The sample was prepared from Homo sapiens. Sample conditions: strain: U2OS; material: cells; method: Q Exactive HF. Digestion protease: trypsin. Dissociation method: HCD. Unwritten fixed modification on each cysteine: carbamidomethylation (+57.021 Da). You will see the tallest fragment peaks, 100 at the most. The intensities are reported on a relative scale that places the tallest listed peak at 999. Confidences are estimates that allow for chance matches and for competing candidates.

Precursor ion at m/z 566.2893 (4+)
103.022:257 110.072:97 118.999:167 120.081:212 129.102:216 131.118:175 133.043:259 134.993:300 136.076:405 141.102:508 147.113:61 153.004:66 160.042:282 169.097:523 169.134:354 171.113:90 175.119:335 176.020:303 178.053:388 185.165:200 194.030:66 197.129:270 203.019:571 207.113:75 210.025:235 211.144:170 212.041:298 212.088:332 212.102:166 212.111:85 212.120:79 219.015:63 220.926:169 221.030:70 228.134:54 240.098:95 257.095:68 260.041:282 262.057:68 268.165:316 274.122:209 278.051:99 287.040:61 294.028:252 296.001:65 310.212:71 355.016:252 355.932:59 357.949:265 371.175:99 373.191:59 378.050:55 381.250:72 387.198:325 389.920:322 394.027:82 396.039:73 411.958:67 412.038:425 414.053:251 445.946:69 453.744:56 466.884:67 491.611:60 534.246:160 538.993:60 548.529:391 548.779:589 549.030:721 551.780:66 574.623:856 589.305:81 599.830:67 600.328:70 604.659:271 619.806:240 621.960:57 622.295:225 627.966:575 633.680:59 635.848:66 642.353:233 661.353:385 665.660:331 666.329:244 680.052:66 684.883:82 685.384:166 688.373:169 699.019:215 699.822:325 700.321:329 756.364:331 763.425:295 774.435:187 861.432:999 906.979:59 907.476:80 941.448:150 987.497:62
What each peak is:
mz,ion
175.119,y1 +R
387.198,y3 +PD
987.497,y9
619.806,y11^2 +HN
699.822,y12^2 +C
466.884,y12^3
756.364,y13^2 +I
861.432,y15^2 +PL
574.623,y15^3
941.448,y16^2 +C
627.966,y16^3
665.660,y17^3 +L
548.529,y19^4 +PV
169.097,b2 +AP
268.165,b3 +V
381.250,b4 +L
141.102,a2
310.212,PVL internal
371.175,LCP internal
373.191,VLC internal
110.072,imm H
133.043,imm C(cam)
548.779,y19^4 iso1
549.030,y19^4 iso2
700.321,y12^2 iso1
Best candidate: APVLCPLICHNGGVCVKPDR (99%)
Modifications: only the fixed ones
Molecular formula: C96H160N30O27S3
Mass error: +2.2 ppm
Explained intensity: 40%
Backbone bonds with an ion: 11 of 19
Protein match: Latent-transforming growth factor beta-binding protein 4 (LTBP4, Q8N2S1)
Location: 149-168
Taxon: Homo sapiens